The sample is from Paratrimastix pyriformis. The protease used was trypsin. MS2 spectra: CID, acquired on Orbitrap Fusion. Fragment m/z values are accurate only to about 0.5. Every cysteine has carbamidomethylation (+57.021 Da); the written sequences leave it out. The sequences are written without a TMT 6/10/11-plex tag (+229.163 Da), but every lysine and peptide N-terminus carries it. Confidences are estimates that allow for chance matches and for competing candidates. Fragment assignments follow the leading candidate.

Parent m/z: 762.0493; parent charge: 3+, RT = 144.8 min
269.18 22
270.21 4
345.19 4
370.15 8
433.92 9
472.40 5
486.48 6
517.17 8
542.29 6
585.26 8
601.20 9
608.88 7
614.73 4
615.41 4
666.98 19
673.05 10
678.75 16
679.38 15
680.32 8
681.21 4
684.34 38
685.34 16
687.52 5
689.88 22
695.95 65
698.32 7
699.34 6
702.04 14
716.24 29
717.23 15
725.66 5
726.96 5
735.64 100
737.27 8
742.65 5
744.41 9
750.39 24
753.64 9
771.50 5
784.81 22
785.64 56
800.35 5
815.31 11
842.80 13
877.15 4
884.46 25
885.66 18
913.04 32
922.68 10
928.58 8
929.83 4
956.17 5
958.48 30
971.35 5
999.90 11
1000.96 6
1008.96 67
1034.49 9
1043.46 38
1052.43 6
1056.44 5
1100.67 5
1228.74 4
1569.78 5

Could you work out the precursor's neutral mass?
2283.126 Da; that is (m/z − 1.00728) times 3.

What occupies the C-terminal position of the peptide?
It is tyrosine (Y).

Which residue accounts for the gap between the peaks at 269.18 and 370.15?
Taking the difference yields 100.97, in agreement with threonine (T), residue mass 101.05.

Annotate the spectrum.
m/z 735.64: b11++
m/z 1008.96: b16++
m/z 1043.46: b17-H2O++
m/z 684.34: b4
m/z 958.48: b15++
m/z 716.24: y6
m/z 884.46: b6
m/z 784.81: b12++
m/z 269.18: y2
m/z 885.66: b6 isotope
m/z 678.75: b10++
m/z 685.34: b4 isotope
m/z 717.23: y6 isotope
m/z 842.80: b13++
m/z 815.31: y7
m/z 922.68: b14++
m/z 601.20: y5
m/z 585.26: b3
m/z 928.58: y8
m/z 370.15: y3
m/z 698.32: y6-H2O
m/z 1100.67: b8
m/z 771.50: b5
m/z 472.40: b2
m/z 1056.44: y9
m/z 614.73: b9++
m/z 1228.74: b9

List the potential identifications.
NQLVSLSEQQLVDCATSY
Confidence: 99%